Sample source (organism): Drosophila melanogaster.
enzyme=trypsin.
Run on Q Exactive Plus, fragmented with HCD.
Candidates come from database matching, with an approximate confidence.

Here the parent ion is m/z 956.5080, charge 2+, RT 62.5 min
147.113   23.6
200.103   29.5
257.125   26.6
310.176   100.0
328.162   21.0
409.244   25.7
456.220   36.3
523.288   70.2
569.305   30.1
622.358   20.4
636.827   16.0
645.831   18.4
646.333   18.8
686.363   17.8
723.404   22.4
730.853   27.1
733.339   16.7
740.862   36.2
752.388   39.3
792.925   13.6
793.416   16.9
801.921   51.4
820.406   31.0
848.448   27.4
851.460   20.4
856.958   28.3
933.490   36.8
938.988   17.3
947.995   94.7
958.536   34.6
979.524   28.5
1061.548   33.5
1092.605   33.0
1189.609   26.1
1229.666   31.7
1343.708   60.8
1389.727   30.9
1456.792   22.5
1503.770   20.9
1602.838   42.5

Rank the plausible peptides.
* AQQQINHLQQTVNVYK (prob. 99%)

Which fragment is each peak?
y1 (147.113) | b2 (200.103) | int QQ (257.125) | y2 (310.176) | b3 (328.162) | y3 (409.244) | b4 (456.220) | y4 (523.288) | b5 (569.305) | y5 (622.358) | b11-H2O²⁺ (636.827) | b11²⁺ (645.831) | b11²⁺ M+1 (646.333) | b12-H2O²⁺ (686.363) | y6 (723.404) | b13²⁺ (752.388) | y13²⁺ (792.925) | b14-NH3²⁺ (793.416) | b14²⁺ (801.921) | b7 (820.406) | y14-NH3²⁺ (848.448) | y7 (851.460) | y14²⁺ (856.958) | b8 (933.490) | parent-NH3²⁺ (947.995) | y8 (979.524) | b9 (1061.548) | y9 (1092.605) | b10 (1189.609) | y10 (1229.666) | y11 (1343.708) | b12 (1389.727) | y12 (1456.792) | b13 (1503.770) | b14 (1602.838)